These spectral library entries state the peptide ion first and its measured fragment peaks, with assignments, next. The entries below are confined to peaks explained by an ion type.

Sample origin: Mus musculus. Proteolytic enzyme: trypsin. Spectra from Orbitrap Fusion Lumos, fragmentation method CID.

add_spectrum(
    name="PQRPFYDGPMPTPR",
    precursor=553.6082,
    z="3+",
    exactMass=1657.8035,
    peaks={229.100: (2, "internal PM"), 235.639: (5, "y4^2"), 272.171: (3, "y2"), 349.686: (13, "y6^2"), 378.197: (6, "y7^2"), 382.219: (6, "b3"), 395.206: (6, "b6^2"), 452.262: (7, "y4-H2O"), 452.719: (38, "b7^2"), 470.272: (100, "y4"), 481.230: (18, "b8^2"), 520.751: (7, "b9-H2O^2"), 529.756: (15, "b9^2"), 547.605: (8, "precursor-H2O^3"), 586.271: (16, "b10-H2O^2"), 595.277: (43, "b10^2"), 601.313: (10, "y5"), 626.341: (3, "b5"), 639.303: (7, "y11^2"), 698.366: (16, "y6"), 708.348: (3, "y12-H2O^2"), 717.352: (9, "y12^2"), 755.387: (25, "y7"), 772.378: (2, "b6-NH3"), 772.875: (4, "y13-NH3^2"), 781.383: (7, "y13^2"), 789.404: (7, "b6"), 870.413: (5, "y8"), 904.431: (13, "b7"), 961.452: (18, "b8"), 1189.545: (3, "b10")}
)
Confidence in the match: 0.99